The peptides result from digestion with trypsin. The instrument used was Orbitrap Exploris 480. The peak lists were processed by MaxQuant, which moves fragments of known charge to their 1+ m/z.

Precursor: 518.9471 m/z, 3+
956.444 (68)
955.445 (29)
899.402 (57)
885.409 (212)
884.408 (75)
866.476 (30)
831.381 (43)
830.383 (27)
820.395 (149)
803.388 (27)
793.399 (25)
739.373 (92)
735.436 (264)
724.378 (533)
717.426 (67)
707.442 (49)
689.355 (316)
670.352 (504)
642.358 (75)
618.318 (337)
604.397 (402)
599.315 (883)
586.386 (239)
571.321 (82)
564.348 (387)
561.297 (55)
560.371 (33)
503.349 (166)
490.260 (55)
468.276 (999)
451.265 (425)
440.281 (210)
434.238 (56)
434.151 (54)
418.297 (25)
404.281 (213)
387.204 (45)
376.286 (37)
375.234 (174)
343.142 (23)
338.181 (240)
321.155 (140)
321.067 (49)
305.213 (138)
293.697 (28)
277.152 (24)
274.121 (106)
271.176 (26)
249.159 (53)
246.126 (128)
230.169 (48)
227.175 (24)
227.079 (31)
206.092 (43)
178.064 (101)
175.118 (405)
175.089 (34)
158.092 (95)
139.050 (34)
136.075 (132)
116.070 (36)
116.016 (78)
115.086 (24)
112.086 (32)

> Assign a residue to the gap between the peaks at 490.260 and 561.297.
A difference of 71.037 is observed; it matches alanine (A), residue mass 71.037.

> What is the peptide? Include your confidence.
[TMTpro]-VVTMMAGADSIR (high)

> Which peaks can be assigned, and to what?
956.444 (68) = unknown
955.445 (29) = unknown
899.402 (57) = unknown
885.409 (212) = unknown
884.408 (75) = unknown
866.476 (30) = b_5
831.381 (43) = unknown
830.383 (27) = unknown
820.395 (149) = y_8
803.388 (27) = unknown
793.399 (25) = unknown
739.373 (92) = unknown
735.436 (264) = b_4
724.378 (533) = unknown
717.426 (67) = b_4-H2O
707.442 (49) = a_4
689.355 (316) = y_7
670.352 (504) = unknown
642.358 (75) = unknown
618.318 (337) = y_6
604.397 (402) = b_3
599.315 (883) = unknown
586.386 (239) = b_3-H2O
571.321 (82) = unknown
564.348 (387) = unknown
561.297 (55) = y_5
560.371 (33) = unknown
503.349 (166) = b_2
490.260 (55) = y_4
468.276 (999) = unknown
451.265 (425) = unknown
440.281 (210) = unknown
434.238 (56) = unknown
434.151 (54) = unknown
418.297 (25) = unknown
404.281 (213) = b_1
387.204 (45) = unknown
376.286 (37) = a_1
375.234 (174) = y_3
343.142 (23) = unknown
338.181 (240) = unknown
321.155 (140) = unknown
321.067 (49) = unknown
305.213 (138) = whole tag
293.697 (28) = unknown
277.152 (24) = unknown
274.121 (106) = unknown
271.176 (26) = y_2-NH3
249.159 (53) = unknown
246.126 (128) = unknown
230.169 (48) = unknown
227.175 (24) = unknown
227.079 (31) = unknown
206.092 (43) = unknown
178.064 (101) = unknown
175.118 (405) = y_1
175.089 (34) = unknown
158.092 (95) = y_1-NH3
139.050 (34) = unknown
136.075 (132) = unknown
116.070 (36) = unknown
116.016 (78) = unknown
115.086 (24) = unknown
112.086 (32) = immonium R-NH3

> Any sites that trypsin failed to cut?
No site was missed.

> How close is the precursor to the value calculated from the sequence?
The calculated m/z is 518.9483, so the error is -2.3 ppm.

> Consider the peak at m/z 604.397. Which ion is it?
m/z 604.397 is b_3: the first 3 residues (VVT), charge 1+.